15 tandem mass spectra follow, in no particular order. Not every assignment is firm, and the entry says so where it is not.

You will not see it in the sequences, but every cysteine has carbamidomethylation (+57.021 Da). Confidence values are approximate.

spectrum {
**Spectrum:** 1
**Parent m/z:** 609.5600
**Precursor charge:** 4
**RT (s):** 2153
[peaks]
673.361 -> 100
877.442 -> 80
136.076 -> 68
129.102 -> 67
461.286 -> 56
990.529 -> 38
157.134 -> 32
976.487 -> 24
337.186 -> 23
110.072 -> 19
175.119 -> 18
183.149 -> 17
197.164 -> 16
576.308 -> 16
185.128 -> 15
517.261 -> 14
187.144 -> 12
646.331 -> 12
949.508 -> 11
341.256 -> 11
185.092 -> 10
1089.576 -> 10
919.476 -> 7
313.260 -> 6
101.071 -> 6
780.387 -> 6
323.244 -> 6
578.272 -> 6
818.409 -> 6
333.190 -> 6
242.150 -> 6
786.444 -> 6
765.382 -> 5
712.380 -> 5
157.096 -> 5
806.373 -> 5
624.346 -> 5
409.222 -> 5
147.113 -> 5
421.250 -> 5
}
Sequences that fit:
- AIVHDN[Deamidated]KDGTYAVTYIPDKTGR, 0.85
PTMs: deamidation on N6
Cleavages seen: 9 of 21
Protein's organism: Homo sapiens
Assigned peaks:
* 175.119 = y1
* 333.190 = y3
* 461.286 = y4
* 576.308 = y5
* 673.361 = y6
* 337.186 = y6++
* 786.444 = y7
* 949.508 = y8
* 185.128 = b2
* 421.250 = b4
* 517.261 = y9-NH3++
* 157.134 = a2
* 110.072 = imm. H
* 136.076 = imm. Y

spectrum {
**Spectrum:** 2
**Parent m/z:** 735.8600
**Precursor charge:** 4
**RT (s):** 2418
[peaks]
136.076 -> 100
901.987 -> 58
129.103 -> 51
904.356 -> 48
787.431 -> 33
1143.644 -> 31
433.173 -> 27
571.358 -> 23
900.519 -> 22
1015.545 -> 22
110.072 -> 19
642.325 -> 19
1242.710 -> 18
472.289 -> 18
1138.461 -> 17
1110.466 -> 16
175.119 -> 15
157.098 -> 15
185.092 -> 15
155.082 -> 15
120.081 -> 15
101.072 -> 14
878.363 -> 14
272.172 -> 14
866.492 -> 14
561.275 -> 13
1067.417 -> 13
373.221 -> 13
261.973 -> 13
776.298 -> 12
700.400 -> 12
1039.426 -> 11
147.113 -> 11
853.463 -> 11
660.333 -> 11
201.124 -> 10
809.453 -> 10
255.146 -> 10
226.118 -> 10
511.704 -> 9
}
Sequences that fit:
- GSCERDAQYAPGYDKVKDISEVVTPR, 0.99
PTMs: only the fixed ones
Cleavages seen: 16 of 25
Protein's organism: Homo sapiens
Assigned peaks:
* 175.119 = y1
* 272.172 = y2
* 373.221 = y3
* 472.289 = y4
* 571.358 = y5
* 700.400 = y6
* 787.431 = y7
* 900.519 = y8
* 1015.545 = y9
* 1143.644 = y10
* 1242.710 = y11
* 853.463 = y15++
* 901.987 = y16++
* 776.298 = b7
* 904.356 = b8
* 1067.417 = b9
* 1138.461 = b10
* 255.146 = y2-NH3
* 1039.426 = a9
* 1110.466 = a10
* 155.082 = internal PG
* 201.124 = internal IS
* 226.118 = internal APG
* 433.173 = internal PGYD
* 660.333 = internal PGYDKV
* 101.072 = imm. Q
* 136.076 = imm. Y

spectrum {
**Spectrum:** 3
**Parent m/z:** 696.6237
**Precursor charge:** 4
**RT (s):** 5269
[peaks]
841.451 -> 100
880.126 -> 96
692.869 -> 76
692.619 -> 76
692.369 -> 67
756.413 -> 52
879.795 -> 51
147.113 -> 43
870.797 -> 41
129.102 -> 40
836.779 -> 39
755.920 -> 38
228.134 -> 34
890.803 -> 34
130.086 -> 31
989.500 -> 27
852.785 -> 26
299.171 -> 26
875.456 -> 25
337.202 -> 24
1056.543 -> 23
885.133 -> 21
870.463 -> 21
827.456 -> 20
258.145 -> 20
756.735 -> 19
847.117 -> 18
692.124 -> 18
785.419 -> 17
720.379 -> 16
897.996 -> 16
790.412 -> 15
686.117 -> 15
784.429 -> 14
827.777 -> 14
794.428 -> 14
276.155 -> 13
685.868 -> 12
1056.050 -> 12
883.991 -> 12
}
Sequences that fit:
- INAVVETGRRLVSDGNINSDRIQEK, 0.99
PTMs: none
Cleavages seen: 10 of 24
Protein's organism: Homo sapiens
Assigned peaks:
* 147.113 = y1
* 276.155 = y2
* 337.202 = y5++
* 875.456 = y7
* 989.500 = y8
* 852.785 = y23+++
* 890.803 = y24+++
* 228.134 = b2
* 299.171 = b3
* 755.920 = b14++
* 841.451 = b16++
* 897.996 = b17++
* 1056.050 = b20++
* 836.779 = b23+++
* 879.795 = b24+++
* 129.102 = y1-H2O
* 130.086 = y1-NH3
* 258.145 = y2-H2O
* 692.124 = prec-H2O++++
* 692.369 = prec-NH3++++
* 692.619 = prec-NH3++++ M+1
* 692.869 = prec-NH3++++ M+2
* 880.126 = b24+++ M+1
* 1056.543 = b20++ M+1

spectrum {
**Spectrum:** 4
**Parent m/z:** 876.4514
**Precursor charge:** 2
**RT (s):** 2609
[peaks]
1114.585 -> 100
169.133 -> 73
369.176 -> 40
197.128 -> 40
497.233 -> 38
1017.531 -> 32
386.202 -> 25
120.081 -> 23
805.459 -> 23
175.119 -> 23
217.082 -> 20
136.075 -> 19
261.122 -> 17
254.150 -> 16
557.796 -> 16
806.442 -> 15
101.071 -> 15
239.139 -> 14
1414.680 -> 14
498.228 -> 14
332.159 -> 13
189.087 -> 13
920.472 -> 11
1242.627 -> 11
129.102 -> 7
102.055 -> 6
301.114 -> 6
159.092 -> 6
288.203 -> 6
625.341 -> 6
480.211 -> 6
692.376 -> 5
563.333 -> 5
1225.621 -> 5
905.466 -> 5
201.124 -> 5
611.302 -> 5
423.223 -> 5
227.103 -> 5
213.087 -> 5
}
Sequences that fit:
- [Acetyl]-VPVGDQPPDIEFQIR, 0.99
PTMs: acetylation on the N-terminus
Cleavages seen: 11 of 14
Protein's organism: Homo sapiens
Assigned peaks:
* 175.119 = y1
* 288.203 = y2
* 563.333 = y4
* 692.376 = y5
* 805.459 = y6
* 920.472 = y7
* 1017.531 = y8
* 1114.585 = y9
* 557.796 = y9++
* 1242.627 = y10
* 1414.680 = y12
* 239.139 = b2
* 1225.621 = y10-NH3
* 169.133 = internal PV-CO
* 197.128 = internal PV
* 213.087 = internal PD
* 254.150 = internal PVG
* 301.114 = internal GDQ
* 369.176 = internal PVGD
* 423.223 = internal PPDI
* 497.233 = internal PVGDQ
* 101.071 = imm. Q
* 102.055 = imm. E
* 120.081 = imm. F

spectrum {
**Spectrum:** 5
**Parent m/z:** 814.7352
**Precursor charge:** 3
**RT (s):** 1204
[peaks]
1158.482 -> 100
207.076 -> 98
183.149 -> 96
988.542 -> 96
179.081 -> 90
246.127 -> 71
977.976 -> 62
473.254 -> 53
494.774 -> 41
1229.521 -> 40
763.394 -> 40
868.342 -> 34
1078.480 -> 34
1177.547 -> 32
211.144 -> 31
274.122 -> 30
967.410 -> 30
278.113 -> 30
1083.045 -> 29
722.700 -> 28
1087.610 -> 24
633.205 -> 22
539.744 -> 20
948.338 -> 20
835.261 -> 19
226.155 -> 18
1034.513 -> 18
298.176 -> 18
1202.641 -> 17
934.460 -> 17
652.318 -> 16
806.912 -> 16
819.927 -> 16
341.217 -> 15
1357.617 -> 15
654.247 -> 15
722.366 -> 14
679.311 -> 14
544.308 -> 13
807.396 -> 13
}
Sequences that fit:
- [Carbamyl]-YAPISGGDHAEVDVPKSQQATTK, 0.90
PTMs: carbamylation on the N-terminus
Cleavages seen: 10 of 22
Protein's organism: Homo sapiens
Assigned peaks:
* 763.394 = y7
* 988.542 = y9
* 494.774 = y9++
* 1087.610 = y10
* 544.308 = y10++
* 1202.641 = y11
* 819.927 = y15++
* 934.460 = y18++
* 977.976 = y19++
* 1034.513 = y20++
* 1083.045 = y21++
* 722.366 = y21+++
* 207.076 = b1
* 278.113 = b2
* 179.081 = a1
* 183.149 = internal PI-CO
* 211.144 = internal PI
* 226.155 = internal PK
* 298.176 = internal PIS
* 722.700 = y21+++ M+1

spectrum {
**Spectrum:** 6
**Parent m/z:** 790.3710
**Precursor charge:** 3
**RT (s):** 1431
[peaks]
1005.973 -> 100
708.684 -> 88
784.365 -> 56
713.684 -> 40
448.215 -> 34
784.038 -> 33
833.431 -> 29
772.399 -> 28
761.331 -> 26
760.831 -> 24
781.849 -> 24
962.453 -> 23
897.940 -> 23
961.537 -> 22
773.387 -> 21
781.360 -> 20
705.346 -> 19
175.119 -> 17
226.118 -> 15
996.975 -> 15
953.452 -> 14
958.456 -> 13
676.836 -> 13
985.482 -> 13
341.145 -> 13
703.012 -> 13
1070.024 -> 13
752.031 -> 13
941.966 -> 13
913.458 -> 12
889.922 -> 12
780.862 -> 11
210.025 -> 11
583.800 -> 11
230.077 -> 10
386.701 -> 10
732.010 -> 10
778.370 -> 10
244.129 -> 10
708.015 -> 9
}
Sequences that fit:
- NDKSEEEQSSSSVKKDETNVK at M+1, 0.80
- N[Deamidated]DKSEEEQSSSSVKKDETNVK, 0.10
Deamidation and a 13C precursor both add about 1 Da.
Protein's organism: Homo sapiens
Assigned peaks under the best match:
* 705.346 = y6
* 833.431 = y7
* 961.537 = y8
* 897.940 = y16++
* 962.453 = y17++
* 1005.973 = y18++
* 1070.024 = y19++
* 713.684 = y19+++
* 752.031 = y20+++
* 230.077 = b2
* 889.922 = b16++
* 953.452 = y17-H2O++
* 996.975 = y18-H2O++
* 341.145 = b3-NH3
* 784.038 = prec-H2O+++
* 784.365 = prec-NH3+++
* 244.129 = internal DK

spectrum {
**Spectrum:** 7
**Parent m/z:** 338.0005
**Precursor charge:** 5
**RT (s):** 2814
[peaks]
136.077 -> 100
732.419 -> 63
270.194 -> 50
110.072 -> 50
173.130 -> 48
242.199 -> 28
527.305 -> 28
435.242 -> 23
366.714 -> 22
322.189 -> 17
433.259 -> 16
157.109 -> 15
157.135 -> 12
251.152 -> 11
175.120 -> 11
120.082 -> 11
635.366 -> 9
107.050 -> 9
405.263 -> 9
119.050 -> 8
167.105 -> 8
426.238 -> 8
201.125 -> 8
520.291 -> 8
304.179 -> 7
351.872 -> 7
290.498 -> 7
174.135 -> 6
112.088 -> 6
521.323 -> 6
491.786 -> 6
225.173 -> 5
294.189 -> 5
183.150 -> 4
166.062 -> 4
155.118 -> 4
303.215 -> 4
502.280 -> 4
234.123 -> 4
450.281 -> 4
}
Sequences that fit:
- RLYSLALHPNAFKR, 0.99
PTMs: none
Cleavages seen: 12 of 13
Protein's organism: Homo sapiens
Assigned peaks:
* 175.120 = y1
* 303.215 = y2
* 450.281 = y3
* 521.323 = y4
* 635.366 = y5
* 732.419 = y6
* 366.714 = y6++
* 435.242 = y7++
* 290.498 = y7+++
* 491.786 = y8++
* 527.305 = y9++
* 351.872 = y9+++
* 270.194 = b2
* 433.259 = b3
* 520.291 = b4
* 157.109 = y1-H2O
* 502.280 = b4-H2O
* 242.199 = a2
* 405.263 = a3
* 173.130 = internal SL-CO
* 201.125 = internal SL
* 251.152 = internal LH
* 322.189 = internal ALH
* 110.072 = imm. H
* 112.088 = imm. R-NH3
* 120.082 = imm. F
* 136.077 = imm. Y

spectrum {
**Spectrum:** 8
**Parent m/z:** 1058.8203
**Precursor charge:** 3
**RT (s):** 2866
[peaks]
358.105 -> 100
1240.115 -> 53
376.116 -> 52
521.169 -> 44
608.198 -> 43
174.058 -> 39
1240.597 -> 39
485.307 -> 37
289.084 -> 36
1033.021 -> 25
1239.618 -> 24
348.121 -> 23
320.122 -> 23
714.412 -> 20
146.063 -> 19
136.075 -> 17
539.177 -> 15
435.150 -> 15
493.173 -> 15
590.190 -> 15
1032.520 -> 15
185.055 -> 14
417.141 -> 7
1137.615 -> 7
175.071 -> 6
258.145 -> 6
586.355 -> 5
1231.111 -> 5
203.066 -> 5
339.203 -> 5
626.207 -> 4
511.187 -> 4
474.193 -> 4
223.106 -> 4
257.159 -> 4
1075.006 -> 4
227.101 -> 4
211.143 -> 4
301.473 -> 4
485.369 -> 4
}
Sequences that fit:
- [Acetyl]-MDSYSAPESTPSASSRPEDYFIGATPLQK, 0.90
PTMs: acetylation on the N-terminus
Cleavages seen: 10 of 28
Protein's organism: Homo sapiens
Assigned peaks:
* 485.307 = y4
* 586.355 = y5
* 714.412 = y7
* 1137.615 = y10
* 1032.520 = y19++
* 174.058 = b1
* 289.084 = b2
* 376.116 = b3
* 539.177 = b4
* 626.207 = b5
* 257.159 = y2-H2O
* 258.145 = y2-NH3
* 358.105 = b3-H2O
* 521.169 = b4-H2O
* 608.198 = b5-H2O
* 146.063 = a1
* 348.121 = a3
* 511.187 = a4
* 175.071 = internal SS
* 185.055 = internal DS-H2O
* 203.066 = internal DS
* 211.143 = internal PL
* 227.101 = internal PE
* 339.203 = internal PLQ
* 136.075 = imm. Y
* 1033.021 = y19++ M+1

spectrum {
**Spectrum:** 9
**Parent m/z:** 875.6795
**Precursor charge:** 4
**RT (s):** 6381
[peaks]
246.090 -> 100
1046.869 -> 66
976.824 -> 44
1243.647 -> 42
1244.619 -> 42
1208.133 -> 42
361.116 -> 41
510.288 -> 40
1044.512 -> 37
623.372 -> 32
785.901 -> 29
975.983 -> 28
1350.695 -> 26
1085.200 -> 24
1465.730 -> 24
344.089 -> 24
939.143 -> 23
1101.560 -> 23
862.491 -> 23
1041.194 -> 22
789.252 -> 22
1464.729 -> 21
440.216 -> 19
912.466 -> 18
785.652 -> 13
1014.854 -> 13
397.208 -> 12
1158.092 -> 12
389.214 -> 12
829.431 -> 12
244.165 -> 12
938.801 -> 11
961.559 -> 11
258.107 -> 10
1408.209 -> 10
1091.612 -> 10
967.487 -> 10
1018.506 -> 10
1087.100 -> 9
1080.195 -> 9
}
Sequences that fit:
- NMDPLNDN[Deamidated]VATLLHQSSDRFVAELWKDVDR, 0.50
- NMDPLNDNVATLLHQSSDRFVAELWKDVDR at M+1, 0.35
Deamidation and a 13C precursor both add about 1 Da.
Protein's organism: Homo sapiens
Assigned peaks under the best match:
* 389.214 = y3
* 975.983 = y16++
* 1044.512 = y17++
* 1208.133 = y20++
* 1243.647 = y21++
* 829.431 = y21+++
* 1350.695 = y23++
* 1408.209 = y24++
* 939.143 = y24+++
* 1014.854 = y26+++
* 785.652 = y27++++
* 246.090 = b2
* 361.116 = b3
* 967.487 = y16-NH3++
* 344.089 = b3-NH3
* 440.216 = internal DPLN
* 785.901 = y27++++ M+1

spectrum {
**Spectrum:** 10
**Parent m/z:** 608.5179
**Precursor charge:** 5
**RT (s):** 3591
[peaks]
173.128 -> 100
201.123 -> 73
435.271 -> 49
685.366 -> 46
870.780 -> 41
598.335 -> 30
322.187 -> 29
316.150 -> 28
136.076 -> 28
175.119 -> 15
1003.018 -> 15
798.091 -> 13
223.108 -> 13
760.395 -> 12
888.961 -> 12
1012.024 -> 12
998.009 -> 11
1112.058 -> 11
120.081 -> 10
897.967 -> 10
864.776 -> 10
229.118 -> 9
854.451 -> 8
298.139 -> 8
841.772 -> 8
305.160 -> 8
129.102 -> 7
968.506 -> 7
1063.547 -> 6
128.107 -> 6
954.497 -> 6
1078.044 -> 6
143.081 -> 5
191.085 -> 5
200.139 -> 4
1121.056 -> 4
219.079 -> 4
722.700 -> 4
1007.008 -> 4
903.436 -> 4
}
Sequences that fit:
- TVDISMILSEAIRRIHNGESMSYLFR, 0.99
PTMs: none
Cleavages seen: 13 of 25
Protein's organism: Homo sapiens
Assigned peaks:
* 175.119 = y1
* 322.187 = y2
* 435.271 = y3
* 598.335 = y4
* 685.366 = y5
* 903.436 = y7
* 722.700 = y18+++
* 798.091 = y20+++
* 841.772 = y21+++
* 870.780 = y22+++
* 201.123 = b2
* 316.150 = b3
* 760.395 = b7
* 305.160 = y2-NH3
* 298.139 = b3-H2O
* 173.128 = a2
* 191.085 = internal SM-CO
* 219.079 = internal SM
* 229.118 = internal DI
* 120.081 = imm. F
* 136.076 = imm. Y

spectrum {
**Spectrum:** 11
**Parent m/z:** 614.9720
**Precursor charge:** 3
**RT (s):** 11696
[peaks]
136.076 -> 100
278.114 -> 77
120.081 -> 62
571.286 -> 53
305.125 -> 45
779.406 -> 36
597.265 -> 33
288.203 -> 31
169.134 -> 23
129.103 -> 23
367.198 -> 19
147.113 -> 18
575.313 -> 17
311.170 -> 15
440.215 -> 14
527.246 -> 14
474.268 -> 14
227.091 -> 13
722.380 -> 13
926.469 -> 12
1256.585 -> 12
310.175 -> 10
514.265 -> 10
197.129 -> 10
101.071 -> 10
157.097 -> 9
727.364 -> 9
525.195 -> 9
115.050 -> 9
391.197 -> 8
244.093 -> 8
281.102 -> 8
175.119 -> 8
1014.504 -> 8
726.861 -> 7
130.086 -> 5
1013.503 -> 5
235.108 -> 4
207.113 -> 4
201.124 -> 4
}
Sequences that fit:
- [Carbamyl]-AYLPVNESFGFTADLR, 0.99
PTMs: carbamylation on the N-terminus
Cleavages seen: 12 of 15
Protein's organism: Homo sapiens
Assigned peaks:
* 175.119 = y1
* 288.203 = y2
* 474.268 = y4
* 575.313 = y5
* 722.380 = y6
* 779.406 = y7
* 926.469 = y8
* 1013.503 = y9
* 1256.585 = y11
* 726.861 = y13++
* 115.050 = b1
* 278.114 = b2
* 391.197 = b3
* 169.134 = internal PV-CO
* 197.129 = internal PV
* 207.113 = internal SF-CO
* 235.108 = internal SF
* 244.093 = internal NE
* 311.170 = internal PVN
* 440.215 = internal PVNE
* 527.246 = internal PVNES
* 120.081 = imm. F
* 136.076 = imm. Y
* 727.364 = y13++ M+1

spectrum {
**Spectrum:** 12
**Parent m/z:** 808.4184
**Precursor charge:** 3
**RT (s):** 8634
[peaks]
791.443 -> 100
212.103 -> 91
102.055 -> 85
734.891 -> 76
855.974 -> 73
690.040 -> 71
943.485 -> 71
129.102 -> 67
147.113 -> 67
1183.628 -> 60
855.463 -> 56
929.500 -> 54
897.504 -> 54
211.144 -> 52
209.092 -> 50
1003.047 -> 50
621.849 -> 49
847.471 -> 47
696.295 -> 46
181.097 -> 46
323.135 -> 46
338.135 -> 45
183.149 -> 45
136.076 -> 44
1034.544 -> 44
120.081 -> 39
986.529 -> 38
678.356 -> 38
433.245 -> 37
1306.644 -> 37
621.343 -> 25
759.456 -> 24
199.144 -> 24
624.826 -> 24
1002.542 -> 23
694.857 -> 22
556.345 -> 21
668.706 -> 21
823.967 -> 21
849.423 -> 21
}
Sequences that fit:
- EPEPNFQLLDNPARVM[Oxidation]PAQLK, 0.90
PTMs: oxidation on M16
Cleavages seen: 7 of 20
Protein's organism: Homo sapiens
Assigned peaks:
* 147.113 = y1
* 556.345 = y5
* 678.356 = y12++
* 734.891 = y13++
* 791.443 = y14++
* 855.463 = y15++
* 1034.544 = y18++
* 690.040 = y18+++
* 129.102 = y1-H2O
* 209.092 = b2-H2O
* 338.135 = b3-H2O
* 696.295 = b6-H2O
* 102.055 = a1
* 120.081 = imm. F

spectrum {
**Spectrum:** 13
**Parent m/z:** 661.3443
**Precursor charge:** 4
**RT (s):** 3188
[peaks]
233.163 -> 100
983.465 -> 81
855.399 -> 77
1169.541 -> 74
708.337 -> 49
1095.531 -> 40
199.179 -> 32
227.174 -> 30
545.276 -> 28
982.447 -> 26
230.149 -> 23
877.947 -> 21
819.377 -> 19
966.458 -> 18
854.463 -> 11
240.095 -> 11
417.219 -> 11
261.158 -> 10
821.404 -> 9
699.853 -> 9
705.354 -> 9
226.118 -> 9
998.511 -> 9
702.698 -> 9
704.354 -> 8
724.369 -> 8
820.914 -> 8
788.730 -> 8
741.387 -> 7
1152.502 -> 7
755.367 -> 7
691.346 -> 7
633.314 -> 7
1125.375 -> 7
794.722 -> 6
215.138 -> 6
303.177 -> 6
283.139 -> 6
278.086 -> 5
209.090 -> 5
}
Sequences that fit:
- FLEQQNKLLETKWQFYQNQR at M+1, 0.90
PTMs: none
Cleavages seen: 11 of 19
Protein's organism: Homo sapiens
Assigned peaks:
* 303.177 = y2
* 417.219 = y3
* 545.276 = y4
* 708.337 = y5
* 855.399 = y6
* 983.465 = y7
* 1169.541 = y8
* 699.853 = y10++
* 820.914 = y12++
* 998.511 = y15++
* 261.158 = b2
* 1152.502 = y8-NH3
* 755.367 = y11-H2O++
* 233.163 = a2
* 199.179 = internal LL-CO
* 227.174 = internal LL
* 230.149 = internal TK

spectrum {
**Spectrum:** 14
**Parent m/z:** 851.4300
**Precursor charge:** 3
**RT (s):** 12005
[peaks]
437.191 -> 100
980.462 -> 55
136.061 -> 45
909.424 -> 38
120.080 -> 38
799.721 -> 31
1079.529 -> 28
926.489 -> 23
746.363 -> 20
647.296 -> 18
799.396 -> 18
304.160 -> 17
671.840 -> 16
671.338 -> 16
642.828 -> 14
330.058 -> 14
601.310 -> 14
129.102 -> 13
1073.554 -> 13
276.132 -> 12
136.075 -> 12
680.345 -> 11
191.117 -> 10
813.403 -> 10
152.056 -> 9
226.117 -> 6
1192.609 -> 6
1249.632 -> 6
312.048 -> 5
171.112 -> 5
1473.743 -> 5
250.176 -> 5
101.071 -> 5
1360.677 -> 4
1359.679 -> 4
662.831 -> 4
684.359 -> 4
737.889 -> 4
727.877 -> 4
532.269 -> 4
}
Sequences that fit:
- VAERLDEIFQTGLVAYVDLDER at M+1, 0.85
PTMs: none
Cleavages seen: 15 of 21
Protein's organism: Homo sapiens
Assigned peaks:
* 304.160 = y2
* 532.269 = y4
* 647.296 = y5
* 746.363 = y6
* 909.424 = y7
* 980.462 = y8
* 1079.529 = y9
* 1192.609 = y10
* 1249.632 = y11
* 171.112 = b2
* 684.359 = b6
* 813.403 = b7
* 926.489 = b8
* 1073.554 = b9
* 601.310 = b10++
* 1359.679 = b12
* 680.345 = b12++
* 642.828 = b11-H2O++
* 671.338 = b12-H2O++
* 727.877 = b13-H2O++
* 276.132 = internal FQ
* 101.071 = imm. Q
* 120.080 = imm. F
* 136.075 = imm. Y
* 671.840 = b12-H2O++ M+1
* 1360.677 = b12 M+1

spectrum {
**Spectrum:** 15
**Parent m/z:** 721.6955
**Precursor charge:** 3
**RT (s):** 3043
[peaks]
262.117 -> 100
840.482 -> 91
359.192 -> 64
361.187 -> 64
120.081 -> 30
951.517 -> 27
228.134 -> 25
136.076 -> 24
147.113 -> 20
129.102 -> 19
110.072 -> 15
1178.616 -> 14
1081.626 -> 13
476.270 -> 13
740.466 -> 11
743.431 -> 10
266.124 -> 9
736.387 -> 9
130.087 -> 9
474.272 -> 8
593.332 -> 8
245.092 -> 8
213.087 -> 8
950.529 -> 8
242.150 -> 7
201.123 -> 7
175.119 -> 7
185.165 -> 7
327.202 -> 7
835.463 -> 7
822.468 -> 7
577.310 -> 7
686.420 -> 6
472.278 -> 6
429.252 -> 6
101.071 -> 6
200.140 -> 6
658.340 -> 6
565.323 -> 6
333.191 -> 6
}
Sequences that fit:
- [Carbamyl]-AIVHDNKDGTYAVTYIPDK, 0.90
PTMs: carbamylation on the N-terminus
Cleavages seen: 7 of 18
Protein's organism: Homo sapiens
Assigned peaks:
* 147.113 = y1
* 359.192 = y3
* 472.278 = y4
* 736.387 = y6
* 835.463 = y7
* 228.134 = b2
* 327.202 = b3
* 129.102 = y1-H2O
* 130.087 = y1-NH3
* 200.140 = a2
* 110.072 = imm. H
* 136.076 = imm. Y

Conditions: Organism of origin: Homo sapiens. Enzymatic digestion was performed using trypsin. Peptide fragmentation: HCD.